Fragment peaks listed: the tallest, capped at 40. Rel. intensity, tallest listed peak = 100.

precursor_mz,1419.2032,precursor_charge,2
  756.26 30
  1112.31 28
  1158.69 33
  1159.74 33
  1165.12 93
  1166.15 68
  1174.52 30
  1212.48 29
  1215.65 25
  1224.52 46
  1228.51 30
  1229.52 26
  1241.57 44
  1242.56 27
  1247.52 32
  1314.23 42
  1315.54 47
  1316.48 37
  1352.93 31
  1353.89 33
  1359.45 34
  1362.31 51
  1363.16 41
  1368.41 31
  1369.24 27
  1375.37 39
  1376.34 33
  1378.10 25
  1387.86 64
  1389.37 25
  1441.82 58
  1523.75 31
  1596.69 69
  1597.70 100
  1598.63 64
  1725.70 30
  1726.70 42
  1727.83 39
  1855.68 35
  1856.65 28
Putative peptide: NPNAM(ox)LVNLEEPLASTYQDVLYQAK 90%
PTMs: oxidation on M5
Formula: C125H197N31O42S
Monoisotopic mass: 2836.3953 Da
Explained intensity: 30%
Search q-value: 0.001
Source protein: Ras GTPase-activating-like protein IQGAP1 (IQGAP1, A0A3Q2HXB2)
Ion assignments:
  756.26 30 (b7)
  1112.31 28 (b10)
  1158.69 33 (none)
  1159.74 33 (none)
  1165.12 93 (none)
  1166.15 68 (none)
  1174.52 30 (none)
  1212.48 29 (y21-H2O^2 or y21-NH3^2)
  1215.65 25 (none)
  1224.52 46 (b11-NH3)
  1228.51 30 (y10)
  1229.52 26 (y10 iso1)
  1241.57 44 (b11)
  1242.56 27 (b11 iso1)
  1247.52 32 (none)
  1314.23 42 (none)
  1315.54 47 (y11)
  1316.48 37 (y11 iso1)
  1352.93 31 (none)
  1353.89 33 (none)
  1359.45 34 (none)
  1362.31 51 (y24^2)
  1363.16 41 (none)
  1368.41 31 (none)
  1369.24 27 (none)
  1375.37 39 (none)
  1376.34 33 (none)
  1378.10 25 (none)
  1387.86 64 (none)
  1389.37 25 (none)
  1441.82 58 (none)
  1523.75 31 (none)
  1596.69 69 (y14)
  1597.70 100 (none)
  1598.63 64 (none)
  1725.70 30 (y15)
  1726.70 42 (none)
  1727.83 39 (none)
  1855.68 35 (none)
  1856.65 28 (none)

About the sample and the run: This one is from Equus caballus. The proteins underwent trypsin digestion. Acquisition instrument: Orbitrap Fusion. Expect fragment mass errors of up to 0.5 m/z.